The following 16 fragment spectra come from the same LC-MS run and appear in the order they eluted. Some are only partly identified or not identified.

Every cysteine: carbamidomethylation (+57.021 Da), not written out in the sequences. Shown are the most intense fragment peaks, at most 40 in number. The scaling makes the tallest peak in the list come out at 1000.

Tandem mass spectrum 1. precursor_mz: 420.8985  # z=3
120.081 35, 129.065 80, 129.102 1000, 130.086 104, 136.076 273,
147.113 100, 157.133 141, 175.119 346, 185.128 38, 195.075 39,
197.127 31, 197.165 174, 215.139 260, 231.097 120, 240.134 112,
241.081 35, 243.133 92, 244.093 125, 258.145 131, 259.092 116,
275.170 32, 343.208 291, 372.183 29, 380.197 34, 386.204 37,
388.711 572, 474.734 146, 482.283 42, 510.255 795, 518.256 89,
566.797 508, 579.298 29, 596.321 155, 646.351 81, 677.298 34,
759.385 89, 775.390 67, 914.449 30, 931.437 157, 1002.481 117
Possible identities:
1. KLAGDYNRPAR [firm]
Explained intensity: 58% | Taxon: Treponema denticola | Neutral mass: 1259.674 Da
Labelled peaks: y1 (175.119) | y3 (343.208) | y6++ (388.711) | y8++ (474.734) | y9++ (510.255) | y10++ (566.797) | y4-NH3 (482.283) | y5-NH3 (596.321) | y6-NH3 (759.385) | y6-NH3++ (380.197) | y8-NH3 (931.437) | y9-NH3 (1002.481) | int(AG) (129.065) | int(LA-CO) (157.133) | int(LA) (185.128) | int(AGD) (244.093) | imm(Y) (136.076)

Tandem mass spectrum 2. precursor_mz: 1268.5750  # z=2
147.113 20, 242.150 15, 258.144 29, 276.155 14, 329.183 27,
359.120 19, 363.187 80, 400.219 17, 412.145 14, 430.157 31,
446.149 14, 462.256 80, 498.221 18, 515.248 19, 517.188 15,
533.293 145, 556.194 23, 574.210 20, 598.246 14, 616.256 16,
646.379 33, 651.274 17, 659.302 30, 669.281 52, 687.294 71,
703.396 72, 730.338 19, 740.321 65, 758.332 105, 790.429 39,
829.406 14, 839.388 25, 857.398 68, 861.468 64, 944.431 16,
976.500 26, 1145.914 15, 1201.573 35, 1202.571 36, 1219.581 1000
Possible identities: no confident match
Neutral mass: 2535.135 Da

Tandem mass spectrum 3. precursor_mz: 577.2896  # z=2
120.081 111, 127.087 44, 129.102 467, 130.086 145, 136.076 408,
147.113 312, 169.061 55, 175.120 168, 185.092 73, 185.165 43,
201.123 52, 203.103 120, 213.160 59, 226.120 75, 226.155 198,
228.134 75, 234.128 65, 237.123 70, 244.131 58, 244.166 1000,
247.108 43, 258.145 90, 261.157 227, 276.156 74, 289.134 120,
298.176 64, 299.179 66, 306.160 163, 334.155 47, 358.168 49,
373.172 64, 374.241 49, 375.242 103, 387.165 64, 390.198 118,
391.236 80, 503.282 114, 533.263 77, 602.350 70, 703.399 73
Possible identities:
1. EGTYTVLNEK [firm]
Explained intensity: 37% | Taxon: Treponema denticola | Neutral mass: 1152.565 Da
Labelled peaks: y1 (147.113) | y2 (276.156) | y3 (390.198) | y4 (503.282) | y5 (602.350) | y6 (703.399) | y1-H2O (129.102) | y1-NH3 (130.086) | y2-H2O (258.145) | y3-NH3 (373.172) | b2-H2O (169.061) | imm(Y) (136.076)

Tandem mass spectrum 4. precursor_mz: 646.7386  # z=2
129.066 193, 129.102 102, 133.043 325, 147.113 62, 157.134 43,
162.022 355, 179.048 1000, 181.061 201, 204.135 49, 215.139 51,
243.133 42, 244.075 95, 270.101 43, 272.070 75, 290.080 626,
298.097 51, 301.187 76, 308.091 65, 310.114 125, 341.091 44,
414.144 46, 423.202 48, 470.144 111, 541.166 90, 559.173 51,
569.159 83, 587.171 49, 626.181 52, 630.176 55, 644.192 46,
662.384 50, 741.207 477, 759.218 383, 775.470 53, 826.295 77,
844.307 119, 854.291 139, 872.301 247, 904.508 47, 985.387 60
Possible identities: unidentified
Neutral mass: 1291.463 Da

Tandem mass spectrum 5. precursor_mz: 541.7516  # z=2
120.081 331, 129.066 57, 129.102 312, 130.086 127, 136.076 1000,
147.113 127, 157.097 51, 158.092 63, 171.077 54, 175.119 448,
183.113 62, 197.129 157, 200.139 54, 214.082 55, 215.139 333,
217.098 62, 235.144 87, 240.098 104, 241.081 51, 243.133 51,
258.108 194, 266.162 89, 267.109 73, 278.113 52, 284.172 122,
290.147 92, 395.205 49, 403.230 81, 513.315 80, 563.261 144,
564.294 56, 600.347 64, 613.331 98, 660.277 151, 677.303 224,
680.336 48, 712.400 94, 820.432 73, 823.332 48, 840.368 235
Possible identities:
1. ELYNCLDR [firm]
Explained intensity: 51% | Taxon: Treponema denticola | Neutral mass: 1081.489 Da
Labelled peaks: y1 (175.119) | y2 (290.147) | y3 (403.230) | y4 (563.261) | y5 (677.303) | y6 (840.368) | b2 (243.133) | y1-NH3 (158.092) | y5-NH3 (660.277) | a2 (215.139) | int(YN) (278.113) | imm(Y) (136.076)

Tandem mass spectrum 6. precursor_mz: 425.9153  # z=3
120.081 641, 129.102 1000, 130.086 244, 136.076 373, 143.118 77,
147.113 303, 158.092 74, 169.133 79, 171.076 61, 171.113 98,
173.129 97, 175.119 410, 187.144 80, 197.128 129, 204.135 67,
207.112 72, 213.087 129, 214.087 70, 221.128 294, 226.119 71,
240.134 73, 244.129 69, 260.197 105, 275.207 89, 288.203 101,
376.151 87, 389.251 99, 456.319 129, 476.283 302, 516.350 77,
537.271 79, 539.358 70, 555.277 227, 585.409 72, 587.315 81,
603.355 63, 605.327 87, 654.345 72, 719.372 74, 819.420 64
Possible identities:
1. IGTPDYILQKK [fair]
Neutral mass: 1274.724 Da
Labelled peaks: y1 (147.113) | y2 (275.207) | y4 (516.350) | b2 (171.113) | y1-H2O (129.102) | y1-NH3 (130.086) | a2 (143.118) | imm(Y) (136.076)
Apparently also in the isolation window: ESIKDVESTIR, 3+, precursor 426.23. Ions: y1 (175.119) | y2 (288.203) | y3 (389.251) | y4 (476.283) | y5 (605.327) | y7 (819.420)

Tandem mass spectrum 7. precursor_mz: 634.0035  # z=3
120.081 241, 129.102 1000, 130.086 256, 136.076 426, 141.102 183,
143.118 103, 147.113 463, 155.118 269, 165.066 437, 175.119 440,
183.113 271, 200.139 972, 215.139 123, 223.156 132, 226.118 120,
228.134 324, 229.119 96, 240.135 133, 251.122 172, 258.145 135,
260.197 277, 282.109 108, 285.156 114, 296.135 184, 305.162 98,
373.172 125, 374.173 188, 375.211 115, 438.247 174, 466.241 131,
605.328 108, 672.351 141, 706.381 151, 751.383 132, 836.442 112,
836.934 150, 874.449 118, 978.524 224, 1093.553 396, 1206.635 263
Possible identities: unidentified
Neutral mass: 1898.989 Da

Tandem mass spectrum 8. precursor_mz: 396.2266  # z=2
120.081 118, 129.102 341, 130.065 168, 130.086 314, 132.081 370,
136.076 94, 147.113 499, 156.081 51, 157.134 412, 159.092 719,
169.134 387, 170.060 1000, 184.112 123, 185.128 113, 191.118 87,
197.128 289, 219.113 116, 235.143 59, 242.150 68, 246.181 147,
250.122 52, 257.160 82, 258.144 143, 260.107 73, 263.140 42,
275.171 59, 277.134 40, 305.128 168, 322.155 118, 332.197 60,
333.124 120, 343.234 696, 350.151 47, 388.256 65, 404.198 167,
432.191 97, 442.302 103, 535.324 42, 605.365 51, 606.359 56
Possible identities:
1. ANAFLQK [good]
Explained intensity: 22% | Taxon: Treponema denticola | Neutral mass: 790.439 Da
Labelled peaks: y1 (147.113) | y2 (275.171) | y3 (388.256) | y4 (535.324) | y5 (606.359) | y1-H2O (129.102) | y1-NH3 (130.086) | y2-H2O (257.160) | y2-NH3 (258.144) | imm(F) (120.081)

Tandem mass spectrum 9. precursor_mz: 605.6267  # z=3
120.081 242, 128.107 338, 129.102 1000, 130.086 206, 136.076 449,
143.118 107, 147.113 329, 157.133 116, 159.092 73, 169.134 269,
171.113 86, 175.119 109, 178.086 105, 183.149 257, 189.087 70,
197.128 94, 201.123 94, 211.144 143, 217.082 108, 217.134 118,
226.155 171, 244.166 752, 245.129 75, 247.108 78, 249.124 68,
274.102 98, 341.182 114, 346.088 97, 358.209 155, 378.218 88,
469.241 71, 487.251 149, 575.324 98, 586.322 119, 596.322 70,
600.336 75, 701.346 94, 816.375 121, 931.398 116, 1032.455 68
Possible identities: not identified
Neutral mass: 1813.858 Da

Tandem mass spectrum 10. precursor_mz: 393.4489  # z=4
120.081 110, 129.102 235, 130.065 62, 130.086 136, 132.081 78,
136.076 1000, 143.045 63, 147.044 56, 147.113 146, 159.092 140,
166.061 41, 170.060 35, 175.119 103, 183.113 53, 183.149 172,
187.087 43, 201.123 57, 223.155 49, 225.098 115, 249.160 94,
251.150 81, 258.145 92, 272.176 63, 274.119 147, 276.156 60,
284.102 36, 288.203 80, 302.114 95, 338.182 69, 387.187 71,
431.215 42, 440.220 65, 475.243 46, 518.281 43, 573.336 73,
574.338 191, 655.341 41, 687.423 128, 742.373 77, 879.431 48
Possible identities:
1. YLDWIHSHIEEK with an M+1 precursor [good]
Explained intensity: 67% | Neutral mass: 1569.766 Da (M+1 peak)
Labelled peaks: y1 (147.113) | y2 (276.156) | y4 (518.281) | y5 (655.341) | y6 (742.373) | y7 (879.431) | y7++ (440.220) | y1-H2O (129.102) | y1-NH3 (130.086) | y2-H2O (258.145) | y3-H2O (387.187) | y7-H2O++ (431.215) | a2 (249.160) | int(IH-CO) (223.155) | int(HS) (225.098) | int(IH) (251.150) | int(DW-CO) (274.119) | int(DW) (302.114) | int(IHS) (338.182) | int(IHSH) (475.243) | imm(Y) (136.076) | imm(W) (159.092)

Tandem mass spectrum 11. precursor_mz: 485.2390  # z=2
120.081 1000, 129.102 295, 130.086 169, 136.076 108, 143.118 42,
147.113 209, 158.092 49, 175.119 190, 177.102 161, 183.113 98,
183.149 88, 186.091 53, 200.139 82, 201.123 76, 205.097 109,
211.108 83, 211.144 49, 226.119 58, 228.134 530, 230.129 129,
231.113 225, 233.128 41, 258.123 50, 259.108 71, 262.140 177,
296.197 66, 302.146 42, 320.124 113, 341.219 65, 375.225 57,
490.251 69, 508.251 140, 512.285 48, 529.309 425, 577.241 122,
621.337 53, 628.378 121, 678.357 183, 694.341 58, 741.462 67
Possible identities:
1. QFGFDIDK [good]
Explained intensity: 41% | Taxon: Treponema denticola | Neutral mass: 968.463 Da
Labelled peaks: y1 (147.113) | y2 (262.140) | y3 (375.225) | y4 (490.251) | y6 (694.341) | y1-H2O (129.102) | y1-NH3 (130.086) | b2-H2O (258.123) | b2-NH3 (259.108) | b5-H2O (577.241) | int(GFD) (320.124) | imm(F) (120.081)

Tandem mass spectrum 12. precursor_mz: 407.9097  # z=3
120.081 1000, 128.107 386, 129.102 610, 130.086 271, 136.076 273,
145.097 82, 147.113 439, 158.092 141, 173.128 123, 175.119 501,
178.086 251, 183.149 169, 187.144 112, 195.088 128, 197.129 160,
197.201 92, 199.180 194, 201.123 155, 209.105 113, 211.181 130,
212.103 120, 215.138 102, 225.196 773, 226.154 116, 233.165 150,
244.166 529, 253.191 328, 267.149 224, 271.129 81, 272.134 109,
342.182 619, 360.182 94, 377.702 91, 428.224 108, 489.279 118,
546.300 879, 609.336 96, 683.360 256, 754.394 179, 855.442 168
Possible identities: unassigned
Neutral mass: 1220.707 Da

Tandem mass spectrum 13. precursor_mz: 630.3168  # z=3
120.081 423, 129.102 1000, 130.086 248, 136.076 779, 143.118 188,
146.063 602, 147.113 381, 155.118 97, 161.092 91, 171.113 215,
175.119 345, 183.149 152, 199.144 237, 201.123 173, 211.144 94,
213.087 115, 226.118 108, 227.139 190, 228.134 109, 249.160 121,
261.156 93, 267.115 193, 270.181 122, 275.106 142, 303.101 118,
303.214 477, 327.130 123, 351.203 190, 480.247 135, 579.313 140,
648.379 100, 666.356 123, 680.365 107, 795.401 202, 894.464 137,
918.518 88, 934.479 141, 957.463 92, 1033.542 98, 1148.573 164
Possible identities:
1. IGVMYLGNM(ox)VEFTDKR [tentative]
2. IGVM(ox)YLGNMVEFTDKR [speculative]
Localization is not certain.
Taxon: Treponema denticola | Neutral mass: 1887.929 Da
Labelled peaks (top candidate): y1 (175.119) | y2 (303.214) | y5 (666.356) | y6 (795.401) | y7 (894.464) | b2 (171.113) | b3 (270.181) | y10-CH4SO (1148.573) | a2 (143.118) | imm(F) (120.081) | imm(Y) (136.076)

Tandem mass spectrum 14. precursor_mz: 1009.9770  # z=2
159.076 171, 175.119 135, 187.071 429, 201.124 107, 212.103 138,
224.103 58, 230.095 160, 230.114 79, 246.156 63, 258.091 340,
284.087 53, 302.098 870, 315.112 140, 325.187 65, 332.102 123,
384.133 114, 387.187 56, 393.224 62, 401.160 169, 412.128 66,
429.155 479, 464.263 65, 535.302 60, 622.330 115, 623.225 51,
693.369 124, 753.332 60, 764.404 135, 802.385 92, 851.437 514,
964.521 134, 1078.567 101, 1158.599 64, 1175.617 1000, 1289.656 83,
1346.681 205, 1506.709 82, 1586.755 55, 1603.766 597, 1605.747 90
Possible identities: no peptide assigned
Neutral mass: 2017.939 Da

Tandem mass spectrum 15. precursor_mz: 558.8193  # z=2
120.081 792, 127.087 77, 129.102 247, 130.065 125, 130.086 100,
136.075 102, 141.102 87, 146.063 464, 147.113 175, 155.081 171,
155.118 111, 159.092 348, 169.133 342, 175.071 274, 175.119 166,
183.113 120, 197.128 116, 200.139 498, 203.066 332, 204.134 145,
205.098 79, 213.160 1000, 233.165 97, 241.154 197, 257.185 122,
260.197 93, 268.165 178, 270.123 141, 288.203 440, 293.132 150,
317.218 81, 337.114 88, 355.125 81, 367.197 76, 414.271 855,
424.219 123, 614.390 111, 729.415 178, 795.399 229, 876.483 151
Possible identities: no confident match
Neutral mass: 1115.624 Da

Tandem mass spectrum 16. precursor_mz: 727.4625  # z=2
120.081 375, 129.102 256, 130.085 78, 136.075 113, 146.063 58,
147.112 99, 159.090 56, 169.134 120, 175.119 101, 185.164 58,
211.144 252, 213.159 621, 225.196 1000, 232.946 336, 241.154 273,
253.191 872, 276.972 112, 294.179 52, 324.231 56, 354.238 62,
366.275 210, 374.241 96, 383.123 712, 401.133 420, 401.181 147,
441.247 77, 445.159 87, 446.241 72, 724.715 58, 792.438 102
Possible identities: unknown
Neutral mass: 1452.910 Da

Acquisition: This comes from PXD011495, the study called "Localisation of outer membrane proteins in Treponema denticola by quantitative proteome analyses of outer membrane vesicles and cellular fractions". Species sampled: Treponema denticola ATCC 35405. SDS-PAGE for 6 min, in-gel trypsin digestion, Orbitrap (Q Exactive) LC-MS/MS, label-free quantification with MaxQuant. Conditions of this sample: strain: ATCC 35405. Protein cleavage by trypsin. The peptides were measured on Q Exactive.